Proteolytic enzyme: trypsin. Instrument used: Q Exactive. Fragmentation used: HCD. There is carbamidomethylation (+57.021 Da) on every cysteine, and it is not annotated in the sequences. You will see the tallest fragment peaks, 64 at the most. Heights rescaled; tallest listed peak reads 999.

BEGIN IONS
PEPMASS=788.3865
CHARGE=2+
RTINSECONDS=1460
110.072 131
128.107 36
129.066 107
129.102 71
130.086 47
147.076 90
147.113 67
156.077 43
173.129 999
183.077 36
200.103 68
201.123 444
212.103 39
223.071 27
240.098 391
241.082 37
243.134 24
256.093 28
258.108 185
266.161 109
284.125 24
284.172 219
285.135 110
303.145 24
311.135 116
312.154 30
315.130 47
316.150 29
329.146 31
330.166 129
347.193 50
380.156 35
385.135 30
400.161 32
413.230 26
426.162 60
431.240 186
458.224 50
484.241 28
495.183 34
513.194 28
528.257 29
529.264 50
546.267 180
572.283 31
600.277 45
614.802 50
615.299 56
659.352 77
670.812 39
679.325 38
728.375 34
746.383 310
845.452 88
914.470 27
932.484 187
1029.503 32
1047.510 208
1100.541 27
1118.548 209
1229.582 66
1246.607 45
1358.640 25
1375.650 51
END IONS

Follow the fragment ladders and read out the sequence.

Neutral precursor mass: 1574.758 Da, from m/z 788.3865 at charge 2+.

Stepping through the y ions from the C-terminus, beginning from water plus a proton (19.018):
y1 147.113: +128.095 = K
y2 284.172: +137.059 = H
y3 431.240: +147.068 = F
y4 546.267: +115.027 = D
y5 659.352: +113.085 = L/I
y6 746.383: +87.031 = S
y7 845.452: +99.069 = V
y8 932.484: +87.032 = S
y9 1047.510: +115.026 = D
y10 1118.548: +71.038 = A
y11 1246.607: +128.059 = Q
y12 1375.650: +129.043 = E
Taking the last y ion from MH+ leaves 200.12 = a gap that could be L/I + S, or T + V

b ions, from the N-terminus, starting at a proton (1.007):
b2 201.123: +200.116 = a gap that could be L/I + S, or T + V
b3 330.166: +129.043 = E
b4 458.224: +128.058 = Q
b5 529.264: +71.040 = A

These steps get as far as [200.116]EQADSVSLDFHK, leaving the gaps open. Leu and Ile weigh the same, so both are written L.

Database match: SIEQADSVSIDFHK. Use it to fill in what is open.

200.116 = SI (calculated 200.116)
Whole peptide: calculated 1574.758 Da, measured 1574.758.

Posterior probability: 0.99
Marked peaks: y1 at 147.113; y2 at 284.172; y3 at 431.240; y4 at 546.267; y5 at 659.352; y6 at 746.383; y7 at 845.452; y8 at 932.484; y9 at 1047.510; y10 at 1118.548; y11 at 1246.607; y12 at 1375.650; b2 at 201.123; b3 at 330.166; b4 at 458.224; b5 at 529.264; y1-H2O at 129.102; y1-NH3 at 130.086; y2-H2O at 266.161; y3-H2O at 413.230; y4-H2O at 528.257; y6-H2O at 728.375; y8-H2O at 914.470; y9-H2O at 1029.503; y10-H2O at 1100.541; y11-NH3 at 1229.582; y11-H2O++ at 614.802; y11-NH3++ at 615.299; y12-H2O++ at 679.325; b3-H2O at 312.154; a2 at 173.129; int. QA at 200.103; int. EQ-H2O at 240.098; int. IE at 243.134; int. EQ at 258.108; int. FH at 285.135; int. EQA-H2O at 311.135; int. QAD at 315.130; int. SID at 316.150; int. EQA at 329.146; int. DFH at 400.161; imm(H) at 110.072